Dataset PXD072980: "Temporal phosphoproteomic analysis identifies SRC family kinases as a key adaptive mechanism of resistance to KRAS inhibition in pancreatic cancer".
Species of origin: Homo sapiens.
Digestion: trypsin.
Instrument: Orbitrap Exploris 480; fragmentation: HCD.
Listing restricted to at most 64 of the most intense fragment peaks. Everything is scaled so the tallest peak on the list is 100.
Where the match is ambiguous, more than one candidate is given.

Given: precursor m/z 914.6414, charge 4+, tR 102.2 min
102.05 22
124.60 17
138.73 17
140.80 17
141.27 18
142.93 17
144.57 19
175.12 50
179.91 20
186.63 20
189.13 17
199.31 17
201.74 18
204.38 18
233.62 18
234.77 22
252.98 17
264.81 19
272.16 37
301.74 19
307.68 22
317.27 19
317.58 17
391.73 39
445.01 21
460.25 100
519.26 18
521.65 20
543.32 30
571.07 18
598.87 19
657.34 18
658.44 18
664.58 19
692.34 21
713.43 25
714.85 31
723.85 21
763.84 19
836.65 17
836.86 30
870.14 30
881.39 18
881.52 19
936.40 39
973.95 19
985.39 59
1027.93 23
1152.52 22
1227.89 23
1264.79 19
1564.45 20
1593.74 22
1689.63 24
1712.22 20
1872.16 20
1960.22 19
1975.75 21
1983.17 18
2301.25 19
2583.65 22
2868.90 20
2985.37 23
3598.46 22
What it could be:
- [TMTpro]-THAVS[Phospho]VSETDDY[Phospho]AEIIDEEDTYTM[Oxidation]PSTR (confidence 80%)
Precursor neutral mass: 3654.536 Da
What each peak is: 460.25 y4, 985.39 b14 2+, 175.12 y1, 391.73 b5-H3PO4 2+, 936.40 b14-H3PO4 2+, 272.16 b2 2+, 714.85 b11-H3PO4 2+, 543.32 b2, 713.43 b4, 102.05 imm E, 1152.52 y10-CH4SO, 307.68 b3 2+, 881.52 b6-H3PO4, 763.84 b11 2+, 657.34 b10-H3PO4 2+